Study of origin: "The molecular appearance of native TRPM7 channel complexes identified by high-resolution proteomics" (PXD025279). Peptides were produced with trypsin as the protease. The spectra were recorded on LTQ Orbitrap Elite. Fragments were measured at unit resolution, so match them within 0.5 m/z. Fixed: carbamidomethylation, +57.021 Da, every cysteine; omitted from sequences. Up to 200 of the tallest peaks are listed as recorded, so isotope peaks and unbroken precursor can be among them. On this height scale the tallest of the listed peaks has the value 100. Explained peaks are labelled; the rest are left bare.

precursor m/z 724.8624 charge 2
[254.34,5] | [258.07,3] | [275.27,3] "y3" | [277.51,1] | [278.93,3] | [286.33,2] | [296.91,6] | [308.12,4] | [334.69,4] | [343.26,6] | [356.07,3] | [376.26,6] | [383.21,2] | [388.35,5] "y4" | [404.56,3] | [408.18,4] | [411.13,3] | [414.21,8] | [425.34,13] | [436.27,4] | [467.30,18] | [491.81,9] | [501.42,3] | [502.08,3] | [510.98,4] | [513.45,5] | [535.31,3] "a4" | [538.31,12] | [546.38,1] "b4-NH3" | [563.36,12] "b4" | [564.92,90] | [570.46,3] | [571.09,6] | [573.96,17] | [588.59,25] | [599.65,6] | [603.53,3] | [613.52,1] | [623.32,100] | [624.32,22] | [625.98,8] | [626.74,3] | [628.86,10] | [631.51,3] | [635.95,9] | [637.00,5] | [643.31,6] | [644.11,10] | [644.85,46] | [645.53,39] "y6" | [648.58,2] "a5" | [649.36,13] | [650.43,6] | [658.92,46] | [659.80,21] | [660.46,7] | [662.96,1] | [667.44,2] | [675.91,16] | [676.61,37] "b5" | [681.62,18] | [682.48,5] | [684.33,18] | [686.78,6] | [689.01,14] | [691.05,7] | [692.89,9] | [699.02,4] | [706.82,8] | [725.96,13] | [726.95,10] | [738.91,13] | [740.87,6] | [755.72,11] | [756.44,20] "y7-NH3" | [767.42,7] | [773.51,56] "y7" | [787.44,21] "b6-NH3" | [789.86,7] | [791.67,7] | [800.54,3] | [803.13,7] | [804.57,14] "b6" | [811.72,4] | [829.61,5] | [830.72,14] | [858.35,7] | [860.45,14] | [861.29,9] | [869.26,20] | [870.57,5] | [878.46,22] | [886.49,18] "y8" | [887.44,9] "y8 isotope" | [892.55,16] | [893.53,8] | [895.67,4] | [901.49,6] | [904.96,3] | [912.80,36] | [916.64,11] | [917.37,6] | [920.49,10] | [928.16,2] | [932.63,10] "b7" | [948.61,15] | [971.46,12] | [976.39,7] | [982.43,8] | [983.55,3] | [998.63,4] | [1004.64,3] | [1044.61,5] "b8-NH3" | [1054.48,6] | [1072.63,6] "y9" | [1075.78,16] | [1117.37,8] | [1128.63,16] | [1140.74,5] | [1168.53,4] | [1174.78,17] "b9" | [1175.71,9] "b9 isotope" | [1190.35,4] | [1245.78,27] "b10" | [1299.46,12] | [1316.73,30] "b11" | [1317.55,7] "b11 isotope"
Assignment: YVNWIQQT(fo)IAAN (90%)
PTMs: formylation on T8
Mass error: +0.5 ppm
Explained intensity: 24%
Bonds covered: 9 of 11
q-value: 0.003
Observed mass: 1447.710 Da